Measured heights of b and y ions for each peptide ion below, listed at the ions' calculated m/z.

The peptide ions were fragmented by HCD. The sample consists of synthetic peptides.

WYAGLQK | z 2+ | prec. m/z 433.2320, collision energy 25
719.351 ... 60 b6
679.377 ... 871 y6
591.293 ... 25 b5
516.314 ... 1000 y5
445.277 ... 215 y4
421.187 ... 20 b3
388.255 ... 14 y3
350.150 ... 121 b2
275.171 ... 109 y2
147.113 ... 101 y1

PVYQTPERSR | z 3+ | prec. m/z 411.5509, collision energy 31
644.347 ... 38 y5
568.296 ... 641 y9++
518.762 ... 1000 y8++
488.250 ... 26 b4
437.230 ... 88 y7++
418.252 ... 36 y3
373.201 ... 50 y6++
322.677 ... 52 y5++
262.151 ... 22 y2
197.128 ... 78 b2
175.119 ... 96 y1

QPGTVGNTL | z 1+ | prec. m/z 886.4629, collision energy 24
758.404 ... 524 y8
755.368 ... 502 b8
661.352 ... 1000 y7
654.321 ... 297 b7
604.330 ... 152 y6
540.278 ... 155 b6
503.282 ... 591 y5
483.256 ... 755 b5
404.214 ... 163 y4
384.188 ... 217 b4

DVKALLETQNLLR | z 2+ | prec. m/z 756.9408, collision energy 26
1338.763 ... 31 b12
1298.779 ... 59 y11
1225.679 ... 34 b11
1170.684 ... 758 y10
1099.647 ... 614 y9
986.563 ... 834 y8
873.479 ... 663 y7
870.493 ... 36 b8
769.445 ... 99 b7
744.436 ... 369 y6
699.427 ... 525 y12++
649.893 ... 1000 y11++
643.389 ... 98 y5
640.403 ... 228 b6
527.319 ... 401 b5
515.330 ... 101 y4
414.235 ... 481 b4
401.287 ... 38 y3
343.198 ... 98 b3
288.203 ... 73 y2
215.103 ... 27 b2
175.119 ... 92 y1

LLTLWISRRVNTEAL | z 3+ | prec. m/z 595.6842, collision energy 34
836.481 ... 232 y14++
827.475 ... 136 b14++
802.442 ... 9 y7
791.957 ... 254 b13++
779.939 ... 1000 y13++
729.415 ... 122 y12++
727.436 ... 13 b12++
676.912 ... 8 b11++
672.873 ... 143 y11++
579.833 ... 27 y10++
570.356 ... 6 b9++
523.291 ... 17 y9++
441.307 ... 5 b4
328.223 ... 33 b3
227.175 ... 125 b2
203.139 ... 75 y2
132.102 ... 168 y1